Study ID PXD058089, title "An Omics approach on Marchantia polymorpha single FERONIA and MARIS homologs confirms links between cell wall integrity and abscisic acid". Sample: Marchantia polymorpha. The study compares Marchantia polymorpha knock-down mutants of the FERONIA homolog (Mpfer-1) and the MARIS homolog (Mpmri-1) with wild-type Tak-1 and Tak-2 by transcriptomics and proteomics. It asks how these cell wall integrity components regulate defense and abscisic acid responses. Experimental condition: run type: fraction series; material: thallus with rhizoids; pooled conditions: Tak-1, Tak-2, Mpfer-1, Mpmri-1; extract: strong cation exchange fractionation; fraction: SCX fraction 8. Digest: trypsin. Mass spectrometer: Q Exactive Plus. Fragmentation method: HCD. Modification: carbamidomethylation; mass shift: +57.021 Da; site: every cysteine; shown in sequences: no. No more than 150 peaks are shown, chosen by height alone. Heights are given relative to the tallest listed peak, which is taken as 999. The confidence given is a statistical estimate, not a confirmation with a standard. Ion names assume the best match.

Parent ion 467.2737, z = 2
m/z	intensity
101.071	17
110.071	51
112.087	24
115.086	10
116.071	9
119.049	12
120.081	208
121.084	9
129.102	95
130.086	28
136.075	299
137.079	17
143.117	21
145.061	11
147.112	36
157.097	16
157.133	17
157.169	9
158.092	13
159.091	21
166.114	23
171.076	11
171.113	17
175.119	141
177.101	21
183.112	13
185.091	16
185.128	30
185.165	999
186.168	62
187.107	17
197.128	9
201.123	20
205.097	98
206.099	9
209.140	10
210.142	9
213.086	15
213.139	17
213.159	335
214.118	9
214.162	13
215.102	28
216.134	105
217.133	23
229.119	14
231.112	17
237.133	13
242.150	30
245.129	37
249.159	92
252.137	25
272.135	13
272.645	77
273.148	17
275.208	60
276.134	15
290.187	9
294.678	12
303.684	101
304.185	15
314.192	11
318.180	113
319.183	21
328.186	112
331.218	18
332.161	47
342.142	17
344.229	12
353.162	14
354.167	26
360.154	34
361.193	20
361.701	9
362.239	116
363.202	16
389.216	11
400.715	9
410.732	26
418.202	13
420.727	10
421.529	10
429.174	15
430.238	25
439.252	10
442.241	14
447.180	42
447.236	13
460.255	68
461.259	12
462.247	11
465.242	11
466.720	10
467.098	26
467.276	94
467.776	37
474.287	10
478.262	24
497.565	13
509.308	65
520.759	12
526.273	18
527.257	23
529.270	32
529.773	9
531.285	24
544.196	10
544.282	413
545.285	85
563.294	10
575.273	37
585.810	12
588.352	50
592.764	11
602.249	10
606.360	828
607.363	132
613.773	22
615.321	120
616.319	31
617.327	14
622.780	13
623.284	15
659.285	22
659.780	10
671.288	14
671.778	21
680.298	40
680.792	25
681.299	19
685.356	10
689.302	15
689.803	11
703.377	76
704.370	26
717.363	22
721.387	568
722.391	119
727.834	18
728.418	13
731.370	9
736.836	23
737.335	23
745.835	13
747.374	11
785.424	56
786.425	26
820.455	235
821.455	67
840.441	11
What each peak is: {"120.081": "imm(F)", "121.084": "imm(F) 13C", "129.102": "y1-H2O", "130.086": "y1-NH3", "147.112": "y1", "185.091": "internal DP-CO", "185.165": "a2", "186.168": "a2 13C", "187.107": "internal VD-CO", "213.086": "internal DP", "213.159": "b2", "214.162": "b2 13C", "215.102": "internal VD", "216.134": "internal SK", "217.133": "internal PF-CO", "245.129": "internal PF", "275.208": "y2", "294.678": "y5-H2O(2+)", "303.684": "y5(2+)", "304.185": "y5(2+) 13C", "328.186": "b3", "332.161": "internal PFS", "344.229": "y3-H2O", "360.154": "internal DPF", "361.193": "y6(2+)", "362.239": "y3", "363.202": "internal FSK", "410.732": "y7(2+)", "460.255": "internal PFSK", "461.259": "internal PFSK 13C", "467.276": "parent(2+)", "467.776": "parent(2+) 13C", "509.308": "y4", "588.352": "y5-H2O", "606.360": "y5", "607.363": "y5 13C", "703.377": "y6-H2O", "721.387": "y6", "722.391": "y6 13C", "820.455": "y7", "821.455": "y7 13C"}
Possible peptides:
1. IVDPFSKK - 99%
Precursor error: -0.3 ppm | Cleavages seen: 7 of 7 | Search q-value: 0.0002 | Neutral mass: 932.533 Da | Residues whose order the peaks leave open: none
Likely co-fragmented peptide: FGLAPSANR/2 at m/z 466.75, with y1 175.119, b2 205.097, b3 318.180, b4 389.216, y5 544.282, y6 615.321, y8 785.424